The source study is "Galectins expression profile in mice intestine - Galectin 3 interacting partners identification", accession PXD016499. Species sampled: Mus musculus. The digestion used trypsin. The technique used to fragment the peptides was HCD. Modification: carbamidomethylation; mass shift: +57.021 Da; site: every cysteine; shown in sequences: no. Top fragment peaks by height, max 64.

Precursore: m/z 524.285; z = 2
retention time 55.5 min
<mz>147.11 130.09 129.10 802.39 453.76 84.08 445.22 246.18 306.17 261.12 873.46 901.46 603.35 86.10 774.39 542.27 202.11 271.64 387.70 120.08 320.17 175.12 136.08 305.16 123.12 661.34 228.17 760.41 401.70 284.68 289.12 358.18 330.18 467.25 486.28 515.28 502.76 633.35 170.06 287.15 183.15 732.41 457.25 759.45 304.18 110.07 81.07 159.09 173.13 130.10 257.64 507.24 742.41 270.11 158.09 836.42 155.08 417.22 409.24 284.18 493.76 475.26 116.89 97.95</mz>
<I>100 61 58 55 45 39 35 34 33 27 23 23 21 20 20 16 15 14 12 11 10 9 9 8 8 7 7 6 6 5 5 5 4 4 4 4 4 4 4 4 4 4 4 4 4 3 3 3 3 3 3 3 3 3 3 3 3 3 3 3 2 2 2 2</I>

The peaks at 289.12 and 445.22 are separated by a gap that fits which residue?
The gap is 156.10, which matches arginine (R), residue mass 156.10.

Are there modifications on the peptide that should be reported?
Yes, it carries an acetaldehyde adduct on the N-terminus.

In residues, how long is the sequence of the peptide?
It has 8 residues.

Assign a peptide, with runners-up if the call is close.
(+26.02)-DFRPPYVK
Confidence: strong, 85%

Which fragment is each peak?
84.08 imm K-NH3; 120.08 imm F; 129.10 y1-H2O; 130.09 y1-NH3; 130.10 y1-H2O 13C; 136.08 imm Y; 147.11 y1; 228.17 y2-H2O; 246.18 y2; 261.12 a2; 271.64 b4²⁺; 289.12 b2; 304.18 FR internal; 320.17 b5²⁺; 358.18 PPY internal; 401.70 b6²⁺; 409.24 y3; 417.22 a3; 445.22 b3; 453.76 y7²⁺; 457.25 PPYV internal; 515.28 precursor-H2O²⁺; 542.27 b4; 603.35 y5; 759.45 y6; 774.39 a6; 802.39 b6; 873.46 a7; 901.46 b7

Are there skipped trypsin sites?
No, none.

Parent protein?
Pyrethroid hydrolase Ces2e (Ces2e, Q8BK48), residues 447 to 454.